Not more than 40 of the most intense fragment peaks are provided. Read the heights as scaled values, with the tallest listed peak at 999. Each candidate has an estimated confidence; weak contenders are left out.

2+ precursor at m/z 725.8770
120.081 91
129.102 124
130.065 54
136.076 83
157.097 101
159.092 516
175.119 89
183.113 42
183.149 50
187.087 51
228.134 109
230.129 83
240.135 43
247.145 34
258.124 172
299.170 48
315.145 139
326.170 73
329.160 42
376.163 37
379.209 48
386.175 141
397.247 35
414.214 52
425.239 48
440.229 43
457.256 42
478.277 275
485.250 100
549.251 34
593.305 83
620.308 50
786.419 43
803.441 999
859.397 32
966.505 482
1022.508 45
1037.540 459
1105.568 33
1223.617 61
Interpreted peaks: F immonium (120.081), a2 (129.102), Y immonium (136.076), b2 (157.097), W immonium (159.092), y1 (175.119), b3 (228.134), internal AW-CO (230.129), internal VF (247.145), internal AW (258.124), internal GAW (315.145), internal PID (326.170), internal AWA (329.160), y3 (379.209), b4 (414.214), internal PIDV (425.239), a5 (457.256), y4 (478.277), b5 (485.250), y5 (593.305), y7-NH3 (786.419), y7 (803.441), y8 (966.505), y9 (1037.540), y10 (1223.617)
Possible sequences: {"VGAWAYPIDVFGR": "99%"}
Calculated mass: 1449.7405 Da
Backbone bonds with an ion: 9 of 12
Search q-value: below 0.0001
From protein: Peptidase metallopeptidase domain-containing protein (DPMN_064345, A0A9D4CDF6)
Neutral mass: 1449.739 Da

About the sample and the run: Taxon: Dreissena polymorpha. Digest: trypsin. The mass spectrometer was Q Exactive.